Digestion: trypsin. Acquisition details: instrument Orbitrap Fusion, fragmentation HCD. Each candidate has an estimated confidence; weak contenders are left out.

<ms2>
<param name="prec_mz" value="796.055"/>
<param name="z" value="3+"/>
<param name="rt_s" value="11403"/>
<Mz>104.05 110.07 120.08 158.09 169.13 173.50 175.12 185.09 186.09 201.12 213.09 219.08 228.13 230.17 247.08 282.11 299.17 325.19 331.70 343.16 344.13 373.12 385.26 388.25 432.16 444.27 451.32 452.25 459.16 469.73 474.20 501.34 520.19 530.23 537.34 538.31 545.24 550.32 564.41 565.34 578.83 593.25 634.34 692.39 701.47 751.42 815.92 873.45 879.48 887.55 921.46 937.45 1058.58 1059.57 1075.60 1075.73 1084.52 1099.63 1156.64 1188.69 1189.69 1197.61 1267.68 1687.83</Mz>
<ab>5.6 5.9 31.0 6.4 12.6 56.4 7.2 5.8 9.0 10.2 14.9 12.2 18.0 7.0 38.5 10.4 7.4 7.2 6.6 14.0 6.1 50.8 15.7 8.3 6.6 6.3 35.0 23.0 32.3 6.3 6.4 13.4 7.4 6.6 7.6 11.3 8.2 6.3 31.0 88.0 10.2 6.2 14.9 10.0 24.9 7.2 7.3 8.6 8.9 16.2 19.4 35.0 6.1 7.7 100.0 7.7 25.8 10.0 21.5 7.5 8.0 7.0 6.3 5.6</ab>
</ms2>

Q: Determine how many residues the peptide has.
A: 18 residues long.

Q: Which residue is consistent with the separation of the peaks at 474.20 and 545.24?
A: The spacing of 71.04 matches alanine (A), whose residue mass is 71.04.

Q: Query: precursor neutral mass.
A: 2385.143 Da, where the mass equals 3 times (m/z − 1.00728).

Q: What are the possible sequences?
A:
  MDINAPDMDVQGPDWHLK[TMTpro] - confident

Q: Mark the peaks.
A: y1 451.32, y2 564.41, y3 701.47, y4 887.55, y4(2+) 444.27, y6 1099.63, y6(2+) 550.32, y7 1156.64, y7(2+) 578.83, y9(2+) 692.39, y13(2+) 921.46, b2 247.08, b4 474.20, b5 545.24, y8-NH3 1267.68, y8-NH3(2+) 634.34, a2 219.08, internal-INA 299.17, internal-DIN 343.16, internal-PDM 344.13, internal-PDMD 459.16, M immonium 104.05, H immonium 110.07

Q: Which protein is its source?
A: AHNAK nucleoprotein (Ahnak, E9Q616), residues 1359 to 1376.

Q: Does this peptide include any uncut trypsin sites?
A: There are none.

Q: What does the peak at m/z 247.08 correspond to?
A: The annotation at m/z 247.08 is b2, which stands for the first 2 residues (MD), charge 1+.